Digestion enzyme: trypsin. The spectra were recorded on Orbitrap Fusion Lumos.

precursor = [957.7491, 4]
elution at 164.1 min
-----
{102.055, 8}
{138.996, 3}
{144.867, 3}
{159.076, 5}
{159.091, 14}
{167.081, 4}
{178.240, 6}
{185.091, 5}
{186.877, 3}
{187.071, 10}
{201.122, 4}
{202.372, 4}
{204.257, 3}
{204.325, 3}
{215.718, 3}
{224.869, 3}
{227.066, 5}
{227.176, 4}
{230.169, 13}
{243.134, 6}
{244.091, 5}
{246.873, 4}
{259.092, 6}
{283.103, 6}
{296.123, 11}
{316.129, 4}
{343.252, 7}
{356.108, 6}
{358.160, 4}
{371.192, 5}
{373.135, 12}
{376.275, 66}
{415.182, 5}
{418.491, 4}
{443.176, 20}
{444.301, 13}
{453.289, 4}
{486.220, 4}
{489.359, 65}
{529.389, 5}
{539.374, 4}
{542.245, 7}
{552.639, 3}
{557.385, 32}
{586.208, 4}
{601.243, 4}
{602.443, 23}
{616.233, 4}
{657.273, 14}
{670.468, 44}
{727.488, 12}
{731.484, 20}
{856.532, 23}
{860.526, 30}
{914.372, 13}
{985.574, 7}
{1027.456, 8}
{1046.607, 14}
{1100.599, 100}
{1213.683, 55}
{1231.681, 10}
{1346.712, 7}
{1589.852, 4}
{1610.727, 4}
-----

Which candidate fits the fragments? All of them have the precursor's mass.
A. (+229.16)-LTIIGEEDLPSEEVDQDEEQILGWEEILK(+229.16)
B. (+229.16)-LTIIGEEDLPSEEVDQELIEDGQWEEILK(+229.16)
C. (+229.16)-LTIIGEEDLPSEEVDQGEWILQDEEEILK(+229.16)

B, which is (+229.16)-LTIIGEEDLPSEEVDQELIEDGQWEEILK(+229.16).

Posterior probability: 99%
Fragment ions: {"y1": 376.275, "y2": 489.359, "y3": 602.443, "y4": 731.484, "y5": 860.526, "y6": 1046.607, "y8": 1231.681, "y9": 1346.712, "b1": 343.252, "b2": 444.301, "b3": 557.385, "b4": 670.468, "b5": 727.488, "b6": 856.532, "b7": 985.574, "b8": 1100.599, "b9": 1213.683, "b3-H2O": 539.374, "a3": 529.389, "internal-GE-CO": 159.076, "internal-PS-H2O": 167.081, "internal-PS": 185.091, "internal-GE": 187.071, "internal-II": 227.176, "internal-EL": 243.134, "internal-DQ": 244.091, "internal-EE": 259.092, "internal-WE": 316.129, "internal-EDL": 358.160, "internal-QEL": 371.192, "internal-DQE": 373.135, "internal-IEDG": 415.182, "internal-PSEE": 443.176, "internal-DQEL": 486.220, "internal-PSEEV": 542.245, "internal-PSEEVD": 657.273, "E immonium": 102.055, "W immonium": 159.091, "cleaved tag": 230.169}